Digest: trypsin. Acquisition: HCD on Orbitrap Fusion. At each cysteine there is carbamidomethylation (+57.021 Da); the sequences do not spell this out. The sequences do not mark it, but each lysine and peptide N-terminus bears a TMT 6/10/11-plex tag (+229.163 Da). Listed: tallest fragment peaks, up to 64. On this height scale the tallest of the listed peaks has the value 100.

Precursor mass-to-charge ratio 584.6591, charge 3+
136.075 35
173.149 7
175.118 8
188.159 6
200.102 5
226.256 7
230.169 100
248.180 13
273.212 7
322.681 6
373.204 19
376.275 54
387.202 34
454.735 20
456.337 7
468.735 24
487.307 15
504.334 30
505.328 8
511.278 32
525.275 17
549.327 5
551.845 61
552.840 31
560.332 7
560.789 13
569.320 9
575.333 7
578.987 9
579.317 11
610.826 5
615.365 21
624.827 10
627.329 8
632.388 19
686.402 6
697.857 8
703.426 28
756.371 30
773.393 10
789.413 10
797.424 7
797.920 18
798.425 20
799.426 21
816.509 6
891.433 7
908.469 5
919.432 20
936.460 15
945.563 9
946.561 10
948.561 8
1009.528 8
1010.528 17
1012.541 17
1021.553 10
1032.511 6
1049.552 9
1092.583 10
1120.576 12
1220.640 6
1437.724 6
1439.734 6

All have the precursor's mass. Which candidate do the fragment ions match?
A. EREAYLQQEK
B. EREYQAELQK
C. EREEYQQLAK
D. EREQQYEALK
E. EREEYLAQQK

E

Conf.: highly likely
Interpreted peaks: y1 = 376.275, y2 = 504.334, y3 = 632.388, y4 = 703.426, y5 = 816.509, b3++ = 322.681, b4 = 773.393, b4++ = 387.202, b5 = 936.460, b5++ = 468.735, b6 = 1049.552, b6++ = 525.275, b7 = 1120.576, b7++ = 560.789, b8++ = 624.827, y2-NH3 = 487.307, y3-NH3 = 615.365, y4-NH3 = 686.402, y8-NH3 = 1220.640, y8-NH3++ = 610.826, b3-NH3 = 627.329, b4-NH3 = 756.371, b5-NH3 = 919.432, b6-NH3 = 1032.511, a5 = 908.469, a6 = 1021.553, a7 = 1092.583, p-NH3+++ = 578.987, internal-AQ = 200.102, imm(Y) = 136.075, whole tag = 230.169, p-NH3+++ isotope = 579.317